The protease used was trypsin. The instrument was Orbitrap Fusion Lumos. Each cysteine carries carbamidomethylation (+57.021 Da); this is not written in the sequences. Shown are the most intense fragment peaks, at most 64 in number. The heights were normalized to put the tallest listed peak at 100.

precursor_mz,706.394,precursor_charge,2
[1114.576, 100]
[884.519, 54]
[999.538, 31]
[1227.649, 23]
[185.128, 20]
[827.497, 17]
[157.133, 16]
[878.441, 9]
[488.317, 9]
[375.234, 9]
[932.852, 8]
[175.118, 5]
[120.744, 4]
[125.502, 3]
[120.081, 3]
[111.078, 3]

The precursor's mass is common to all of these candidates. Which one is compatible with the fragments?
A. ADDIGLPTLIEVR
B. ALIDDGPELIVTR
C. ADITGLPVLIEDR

Option B: ALIDDGPELIVTR. Matched fragment ions of the b and y series: 2 for A, 9 for B and 1 for C.

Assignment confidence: near certain, 99%
Peak annotations: 175.118 y1 +R, 375.234 y3 +VT, 488.317 y4 +I, 827.497 y7 +PEL, 884.519 y8 +G, 999.538 y9 +D, 1114.576 y10 +D, 1227.649 y11 +I, 185.128 b2 +AL, 157.133 a2